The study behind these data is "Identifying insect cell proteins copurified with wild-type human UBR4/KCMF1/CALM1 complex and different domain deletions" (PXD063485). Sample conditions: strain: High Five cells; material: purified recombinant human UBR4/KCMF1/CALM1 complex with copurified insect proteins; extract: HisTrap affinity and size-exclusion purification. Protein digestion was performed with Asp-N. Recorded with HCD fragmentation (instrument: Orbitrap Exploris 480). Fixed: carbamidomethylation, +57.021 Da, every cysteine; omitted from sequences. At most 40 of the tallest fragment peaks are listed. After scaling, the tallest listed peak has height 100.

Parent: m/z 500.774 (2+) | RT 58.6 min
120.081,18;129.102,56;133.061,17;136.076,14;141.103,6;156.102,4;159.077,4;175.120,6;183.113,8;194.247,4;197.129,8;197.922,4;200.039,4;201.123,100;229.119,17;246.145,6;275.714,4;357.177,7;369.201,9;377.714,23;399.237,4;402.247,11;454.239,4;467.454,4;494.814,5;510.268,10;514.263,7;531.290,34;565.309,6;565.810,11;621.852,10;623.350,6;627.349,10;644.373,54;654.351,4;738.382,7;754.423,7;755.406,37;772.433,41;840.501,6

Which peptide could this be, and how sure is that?
* DLQLERIN [0.99]

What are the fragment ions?
m/z 133.06: y1
m/z 201.12: a2
m/z 229.12: b2
m/z 246.15: y2
m/z 357.18: b3
m/z 369.20: b6-H2O(2+)
m/z 377.71: y6-H2O(2+)
m/z 399.24: internal-LER
m/z 402.25: y3
m/z 514.26: y4-NH3
m/z 531.29: y4
m/z 627.35: y5-NH3
m/z 644.37: y5
m/z 738.38: b6-NH3
m/z 754.42: y6-H2O
m/z 755.41: b6
m/z 772.43: y6

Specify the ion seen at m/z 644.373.
The peak at m/z 644.373 is assigned to y5, which represents the last 5 residues (LERIN), charge 1+.

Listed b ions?
b2, b3 and b6.

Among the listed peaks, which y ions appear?
y1, y2, y3, y4, y5 and y6.